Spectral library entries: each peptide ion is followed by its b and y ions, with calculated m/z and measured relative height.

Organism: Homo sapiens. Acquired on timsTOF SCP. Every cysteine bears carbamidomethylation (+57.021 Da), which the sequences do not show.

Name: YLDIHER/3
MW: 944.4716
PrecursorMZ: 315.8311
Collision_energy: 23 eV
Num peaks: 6
221.1139 999 y3++
277.6559 553 y4++
304.1616 485 y2
441.2205 457 y3
554.3045 660 y4
669.3315 553 y5

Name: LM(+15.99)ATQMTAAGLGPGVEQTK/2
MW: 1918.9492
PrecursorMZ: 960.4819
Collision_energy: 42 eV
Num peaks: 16
261.1267 754 b2
332.1638 999 b3
376.2191 654 y3
433.2115 781 b4
505.2617 263 y4
561.2701 936 b5
604.3301 954 y5
692.3106 872 b6
758.4043 463 y7
793.3583 972 b7
815.4258 427 y8
985.5313 536 y10
1056.5684 400 y11
1162.5594 754 b12
1228.6532 509 y13
1487.7522 490 y15

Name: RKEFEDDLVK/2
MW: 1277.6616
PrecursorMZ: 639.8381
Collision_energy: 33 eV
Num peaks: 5
359.2653 999 y3
690.3569 989 b5
920.4108 719 b7
1033.4949 699 b8
1132.5634 450 b9

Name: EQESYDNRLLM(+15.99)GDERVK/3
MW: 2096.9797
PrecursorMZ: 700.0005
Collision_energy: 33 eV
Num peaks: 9
258.1085 489 b2
531.3250 259 y4
673.8641 374 y11++
703.3734 676 y6
731.3776 618 y12++
812.9092 999 y13++
850.4088 367 y7
856.4252 359 y14++
920.9465 848 y15++

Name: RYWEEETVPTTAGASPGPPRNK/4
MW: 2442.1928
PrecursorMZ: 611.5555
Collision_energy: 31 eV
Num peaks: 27
382.6718 712 b5++
383.2219 625 y7++
417.2568 575 y3
447.1931 566 b6++
462.2565 566 y9++
490.7672 415 y10++
497.7169 456 b7++
506.2510 465 b3
514.3096 233 y4
576.8096 442 y12++
611.3624 383 y5
627.3335 753 y13++
635.2936 246 b4
668.3839 306 y6
675.8599 999 y14++
725.3940 388 y15++
764.3362 192 b5
765.4366 406 y7
840.4392 442 y17++
852.4686 342 y8
893.3788 228 b6
923.5057 228 y9
980.5272 265 y10
994.4265 219 b7
1051.5643 269 y11
1093.4949 329 b8
1152.6119 474 y12

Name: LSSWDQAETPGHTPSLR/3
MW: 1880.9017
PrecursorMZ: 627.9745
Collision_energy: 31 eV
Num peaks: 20
355.7008 404 y6++
432.7379 202 y8++
472.2878 999 y4
483.2618 313 y9++
547.7831 131 y10++
573.3355 262 y5
583.3016 156 y11++
589.2617 103 b5
647.3309 280 y12++
704.8444 169 y13++
710.3944 177 y6
717.3203 134 b6
767.4159 169 y7
797.8602 323 b15++
797.8840 479 y14++
841.4001 381 y15++
864.4686 267 y8
884.9161 282 y16++
965.5163 154 y9
1094.5590 93 y10

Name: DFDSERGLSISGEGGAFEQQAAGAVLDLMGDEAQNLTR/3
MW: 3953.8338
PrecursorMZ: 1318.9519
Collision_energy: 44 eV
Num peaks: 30
276.1666 531 y2
389.2507 755 y3
503.2936 461 y4
631.3522 538 y5
702.3893 552 y6
831.4319 475 y7
851.9250 84 y16++
887.4436 391 y17++
920.4108 349 b8
922.9622 629 y18++
946.4589 224 y8
986.9915 636 y19++
1003.4803 356 y9
1007.4429 377 b9
1051.0208 552 y20++
1055.9692 999 b20++
1120.5270 356 b10
1127.0063 412 b22++
1134.5208 559 y10
1155.5171 426 b23++
1191.0356 587 b24++
1207.5590 391 b11
1224.5948 552 y23++
1240.5698 454 b25++
1281.6163 300 y25++
1393.6230 286 b13
1411.1674 657 b28++
1476.6876 510 b29++
1574.7644 433 y31++
1574.7843 265 y14

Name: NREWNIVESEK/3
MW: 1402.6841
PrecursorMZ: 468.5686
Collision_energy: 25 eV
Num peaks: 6
293.6403 999 b4++
492.2300 535 y4
586.2732 554 b4
591.2985 630 y5
700.3162 656 b5
704.3825 344 y6

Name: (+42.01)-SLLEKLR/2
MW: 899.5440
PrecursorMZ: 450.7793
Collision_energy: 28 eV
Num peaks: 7
243.1339 413 b2
288.2030 453 y2
416.2980 271 y3
545.3406 999 y4
658.4246 853 y5
726.4396 195 b6
771.5087 293 y6

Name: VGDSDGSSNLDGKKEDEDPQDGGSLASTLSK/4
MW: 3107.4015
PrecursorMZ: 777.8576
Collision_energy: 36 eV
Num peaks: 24
272.1241 647 b3
359.1561 753 b4
474.1831 506 b5
518.2695 682 y11++
531.2045 500 b6
535.3086 865 y5
606.3457 718 y6
616.7731 134 b13++
618.2366 338 b7
630.8251 682 y13++
719.4298 985 y7
745.3419 999 b15++
806.4618 464 y8
819.3115 661 b9
863.4833 921 y9
867.3766 162 b17++
920.5048 331 y10
924.8901 668 b18++
932.3956 732 b10
1035.5317 183 y11
1037.4458 676 b20++
1047.4225 345 b11
1163.5902 598 y12
1260.6431 197 y13

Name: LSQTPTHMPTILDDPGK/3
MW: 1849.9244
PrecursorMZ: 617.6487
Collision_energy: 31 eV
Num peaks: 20
301.1870 300 y3
416.2140 512 y4
430.2296 436 b4
478.2584 495 y9++
531.2409 423 y5
612.3081 626 y11++
628.3301 694 b6
644.3250 428 y6
662.8319 487 y12++
711.3583 999 y13++
757.4091 220 y7
761.8821 664 y14++
765.3890 258 b7
775.8796 559 b14++
825.9114 347 y15++
858.4567 406 y8
869.4274 440 y16++
896.4294 339 b8
955.5095 495 y9
1086.5499 216 y10

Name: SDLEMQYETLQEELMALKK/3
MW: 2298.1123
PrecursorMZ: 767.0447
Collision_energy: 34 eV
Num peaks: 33
203.0663 161 b2
275.2078 119 y2
316.1503 746 b3
388.2918 209 y3
445.1929 940 b4
459.3289 278 y4
481.2730 290 y8++
545.3022 159 y9++
576.2334 193 b5
590.3694 210 y5
601.8443 290 y10++
652.3682 236 y11++
703.4535 168 y6
704.2920 237 b6
716.8895 373 y12++
798.4211 767 y13++
832.4961 72 y7
862.4504 952 y14++
867.3553 196 b7
927.9706 999 y15++
961.5387 115 y8
992.4919 894 y16++
996.3979 83 b8
1049.0339 362 y17++
1089.5973 277 y9
1097.4456 49 b9
1202.6813 107 y10
1210.5297 63 b10
1303.7290 55 y11
1338.5883 28 b11
1432.7716 123 y12
1595.8350 28 y13
1596.6733 81 b13